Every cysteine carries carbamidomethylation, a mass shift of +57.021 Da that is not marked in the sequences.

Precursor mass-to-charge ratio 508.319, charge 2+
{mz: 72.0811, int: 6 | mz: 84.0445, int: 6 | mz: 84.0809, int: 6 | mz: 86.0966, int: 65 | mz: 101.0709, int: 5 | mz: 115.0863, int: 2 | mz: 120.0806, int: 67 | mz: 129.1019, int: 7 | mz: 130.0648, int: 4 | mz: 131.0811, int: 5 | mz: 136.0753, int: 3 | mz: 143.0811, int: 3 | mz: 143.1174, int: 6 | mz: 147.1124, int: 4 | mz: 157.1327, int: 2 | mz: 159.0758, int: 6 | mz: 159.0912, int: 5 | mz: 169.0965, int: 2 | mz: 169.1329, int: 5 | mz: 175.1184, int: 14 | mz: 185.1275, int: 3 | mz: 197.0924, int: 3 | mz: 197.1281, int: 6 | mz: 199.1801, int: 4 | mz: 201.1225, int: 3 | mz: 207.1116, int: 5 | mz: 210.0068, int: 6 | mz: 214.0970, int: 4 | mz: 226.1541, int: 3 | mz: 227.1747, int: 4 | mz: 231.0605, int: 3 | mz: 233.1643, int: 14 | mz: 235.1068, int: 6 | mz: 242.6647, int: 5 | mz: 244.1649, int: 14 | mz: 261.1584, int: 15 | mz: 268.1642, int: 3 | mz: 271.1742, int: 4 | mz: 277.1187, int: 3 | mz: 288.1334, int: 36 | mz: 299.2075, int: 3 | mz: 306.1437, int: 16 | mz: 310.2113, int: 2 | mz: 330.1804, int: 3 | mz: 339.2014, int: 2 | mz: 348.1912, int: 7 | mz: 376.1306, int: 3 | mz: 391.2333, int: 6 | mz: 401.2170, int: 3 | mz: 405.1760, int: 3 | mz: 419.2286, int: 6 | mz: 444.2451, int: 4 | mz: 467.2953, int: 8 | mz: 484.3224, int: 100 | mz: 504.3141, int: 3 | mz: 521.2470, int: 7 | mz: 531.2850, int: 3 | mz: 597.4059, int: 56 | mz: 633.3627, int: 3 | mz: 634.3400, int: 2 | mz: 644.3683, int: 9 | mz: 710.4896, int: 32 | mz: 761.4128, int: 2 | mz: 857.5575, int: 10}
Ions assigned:
y1 +R	175.1184
y4 +PVL	484.3224
y4(2+)	242.6647
y5 +L	597.4059
y5(2+)	299.2075
y6 +L	710.4896
y7 +F	857.5575
b2 +AS	159.0758
b3 +F	306.1437
b4 +L	419.2286
y2-NH3	271.1742
y4-NH3	467.2953
b3-H2O	288.1334
b4-H2O	401.2170
a2	131.0811
a4	391.2333
int. PV-CO	169.1329
int. PV	197.1281
int. LL-CO	199.1801
int. SF-CO	207.1116
int. LL	227.1747
int. FL-CO	233.1643
int. SF	235.1068
int. FL	261.1584
int. LPV	310.2113
int. SFL-H2O	330.1804
int. SFL	348.1912
immonium V	72.0811
immonium L/I	86.0966
immonium F	120.0806
Sequence: ASFLLPVLR [very strong]
Formula: C49H82N12O11; Calculated mass: 1014.6226 Da; Explained intensity: 79%; Bonds covered: 5 of 8; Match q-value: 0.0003; Species: Toxoplasma gondii; Observed mass: 1014.623 Da; Order not fixed by the main ion series: A1-S2, P6-L8

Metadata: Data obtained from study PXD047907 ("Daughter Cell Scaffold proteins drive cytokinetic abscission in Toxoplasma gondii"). The sample analysed here came from Toxoplasma gondii GT1. Conditions of this sample: material: tachyzoites. Proteolytic enzyme: trypsin. Tandem mass spectra were obtained on Q Exactive.